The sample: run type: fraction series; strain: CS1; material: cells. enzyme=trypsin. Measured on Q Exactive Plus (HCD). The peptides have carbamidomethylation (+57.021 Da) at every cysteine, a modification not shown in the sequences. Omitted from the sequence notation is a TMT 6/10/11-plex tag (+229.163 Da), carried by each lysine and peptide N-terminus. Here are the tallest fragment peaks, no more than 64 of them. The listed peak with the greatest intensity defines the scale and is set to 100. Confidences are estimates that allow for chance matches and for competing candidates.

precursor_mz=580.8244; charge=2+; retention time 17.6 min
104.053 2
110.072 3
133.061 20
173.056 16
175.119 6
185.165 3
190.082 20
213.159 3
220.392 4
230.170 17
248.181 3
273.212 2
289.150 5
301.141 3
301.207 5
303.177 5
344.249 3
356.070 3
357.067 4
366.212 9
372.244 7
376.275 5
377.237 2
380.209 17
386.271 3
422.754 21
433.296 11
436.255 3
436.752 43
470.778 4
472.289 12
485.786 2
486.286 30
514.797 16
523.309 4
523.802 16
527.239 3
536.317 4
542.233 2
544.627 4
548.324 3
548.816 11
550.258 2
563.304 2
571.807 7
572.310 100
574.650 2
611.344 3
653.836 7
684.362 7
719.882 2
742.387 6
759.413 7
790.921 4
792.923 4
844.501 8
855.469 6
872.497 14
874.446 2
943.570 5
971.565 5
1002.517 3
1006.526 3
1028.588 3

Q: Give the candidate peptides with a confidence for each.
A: RGQGMLVGN 95%

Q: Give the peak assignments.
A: 133.061 is y1, 190.082 is y2, 289.150 is y3, 386.271 is b1, 759.413 is b5, 380.209 is b5²⁺, 872.497 is b6, 436.752 is b6²⁺, 971.565 is b7, 486.286 is b7²⁺, 1028.588 is b8, 514.797 is b8²⁺, 173.056 is y2-NH3, 611.344 is b4-NH3, 742.387 is b5-NH3, 855.469 is b6-NH3, 844.501 is a6, 943.570 is a7, 572.310 is p-NH3²⁺, 185.165 is int(LV-CO), 213.159 is int(LV), 104.053 is imm. M, 230.170 is cleaved tag

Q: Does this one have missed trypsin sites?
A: Number missed: 1, directly after R1.

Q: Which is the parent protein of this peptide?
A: 3-dehydroquinate synthase II family protein (E8L03_13390, A0ABX6NH31), residues 173 to 181; the same sequence is also encoded elsewhere (other genes: 1).

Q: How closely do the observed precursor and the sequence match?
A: The error is +0.7 ppm relative to the theoretical m/z of 580.8240.